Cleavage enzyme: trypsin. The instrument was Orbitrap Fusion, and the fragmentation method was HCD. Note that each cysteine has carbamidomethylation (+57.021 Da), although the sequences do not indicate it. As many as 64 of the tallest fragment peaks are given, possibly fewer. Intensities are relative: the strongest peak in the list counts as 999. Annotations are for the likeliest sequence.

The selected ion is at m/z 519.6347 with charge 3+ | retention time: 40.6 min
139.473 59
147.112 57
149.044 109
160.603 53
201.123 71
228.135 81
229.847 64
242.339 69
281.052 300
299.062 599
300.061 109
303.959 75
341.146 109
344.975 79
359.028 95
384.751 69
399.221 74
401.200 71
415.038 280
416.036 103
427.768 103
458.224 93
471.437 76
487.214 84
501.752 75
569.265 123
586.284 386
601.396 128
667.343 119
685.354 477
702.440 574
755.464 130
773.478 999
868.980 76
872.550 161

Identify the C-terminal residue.
K, lysine.

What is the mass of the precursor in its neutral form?
The neutral mass is 1555.882 Da, from (m/z − 1.00728) × 3.

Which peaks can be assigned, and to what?
y1 +K	147.112
y5	601.396
y6 +T	702.440
y7 +A	773.478
y8 +V	872.550
b2 +VQ	228.135
b6	586.284
b7 +V	685.354
y7-H2O	755.464
y8-H2O(2+)	427.768
b6-NH3	569.265
b7-H2O	667.343

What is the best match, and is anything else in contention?
1) VQSAAEVVATDLLLK (secure, 99%)